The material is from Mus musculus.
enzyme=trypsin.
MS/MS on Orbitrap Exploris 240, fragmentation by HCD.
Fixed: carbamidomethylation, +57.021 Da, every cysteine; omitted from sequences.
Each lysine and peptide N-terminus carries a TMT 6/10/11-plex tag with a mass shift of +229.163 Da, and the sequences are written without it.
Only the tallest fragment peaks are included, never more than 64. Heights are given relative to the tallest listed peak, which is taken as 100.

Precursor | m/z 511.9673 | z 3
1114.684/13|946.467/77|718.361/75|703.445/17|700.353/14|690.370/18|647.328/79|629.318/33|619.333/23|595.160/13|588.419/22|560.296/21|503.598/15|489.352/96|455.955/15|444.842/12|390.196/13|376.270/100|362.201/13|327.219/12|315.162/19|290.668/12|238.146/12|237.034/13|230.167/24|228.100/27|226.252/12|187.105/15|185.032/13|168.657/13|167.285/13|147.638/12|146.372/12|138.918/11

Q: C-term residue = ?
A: It is lysine (K).

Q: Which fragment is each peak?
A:
y1 +K: 376.270
y2 +I: 489.352
y3 +V: 588.419
y4 +D: 703.445
b1 +C: 390.196
b3 +LG: 560.296
b4 +S: 647.328
b5 +A: 718.361
b7 +LD: 946.467
b4-H2O: 629.318
b5-H2O: 700.353
a1: 362.201
a4: 619.333
a5: 690.370
tag ion: 230.167

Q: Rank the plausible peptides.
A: CLGSALDVIK
Posterior probability: 99%

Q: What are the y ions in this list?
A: y1, y2, y3 and y4.

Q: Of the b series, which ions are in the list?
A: b1, b3, b4, b5 and b7.